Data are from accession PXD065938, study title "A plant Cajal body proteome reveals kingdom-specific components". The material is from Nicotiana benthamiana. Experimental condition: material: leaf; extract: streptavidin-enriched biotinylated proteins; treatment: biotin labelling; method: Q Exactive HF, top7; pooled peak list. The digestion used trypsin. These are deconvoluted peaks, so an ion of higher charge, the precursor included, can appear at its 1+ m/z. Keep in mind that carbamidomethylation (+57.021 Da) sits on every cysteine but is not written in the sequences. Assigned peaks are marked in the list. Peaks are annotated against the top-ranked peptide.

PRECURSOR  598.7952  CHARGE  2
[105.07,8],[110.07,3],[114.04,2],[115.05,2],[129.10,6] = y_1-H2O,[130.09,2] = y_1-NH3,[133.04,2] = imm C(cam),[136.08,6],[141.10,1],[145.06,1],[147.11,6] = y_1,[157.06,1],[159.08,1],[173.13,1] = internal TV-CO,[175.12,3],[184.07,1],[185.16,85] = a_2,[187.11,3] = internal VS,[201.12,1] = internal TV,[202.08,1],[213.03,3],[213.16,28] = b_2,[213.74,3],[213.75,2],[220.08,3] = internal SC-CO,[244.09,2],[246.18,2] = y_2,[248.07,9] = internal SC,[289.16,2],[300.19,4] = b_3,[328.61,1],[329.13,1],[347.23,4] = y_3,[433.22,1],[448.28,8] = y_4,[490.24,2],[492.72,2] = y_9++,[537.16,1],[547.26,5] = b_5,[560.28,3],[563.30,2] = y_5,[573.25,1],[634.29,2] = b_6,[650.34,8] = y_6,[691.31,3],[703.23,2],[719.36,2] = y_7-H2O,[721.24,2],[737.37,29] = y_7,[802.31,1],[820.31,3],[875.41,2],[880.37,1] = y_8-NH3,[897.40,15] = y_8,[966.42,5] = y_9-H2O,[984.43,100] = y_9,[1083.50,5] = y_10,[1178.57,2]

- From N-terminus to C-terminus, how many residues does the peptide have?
  11 residues in total.

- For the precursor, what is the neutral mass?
  1195.576 Da, obtained as 2 × (m/z − 1.00728).

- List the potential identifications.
  LVSCSSDTTVK
How sure: near certain, 99%